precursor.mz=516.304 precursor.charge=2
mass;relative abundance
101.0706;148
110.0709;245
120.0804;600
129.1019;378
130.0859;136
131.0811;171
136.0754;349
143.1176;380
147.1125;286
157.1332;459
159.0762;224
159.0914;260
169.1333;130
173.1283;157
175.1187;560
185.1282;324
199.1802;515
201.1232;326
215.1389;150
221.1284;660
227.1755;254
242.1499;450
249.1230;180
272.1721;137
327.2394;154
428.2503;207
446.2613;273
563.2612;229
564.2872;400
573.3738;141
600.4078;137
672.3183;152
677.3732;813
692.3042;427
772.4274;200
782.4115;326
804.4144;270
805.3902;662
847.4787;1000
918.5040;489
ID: LAGIINFQR
Est. probability: 0.99
Modifications: none
Intensity explained: 36%
Order taken from the database: L1-A2, N6-Q8
Fragment ions: y1 = 175.1187; y4 = 564.2872; y5 = 677.3732; y7 = 847.4787; b2 = 185.1282; b3 = 242.1499; a2 = 157.1332; imm Q = 101.0706; imm F = 120.0804

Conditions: Organism: Zalophus californianus. Recorded for this sample: material: cerebrospinal fluid; setting: stranded animals in rehabilitation, collected post-mortem. The sample was digested using trypsin. Analysis was carried out on Orbitrap Fusion Lumos.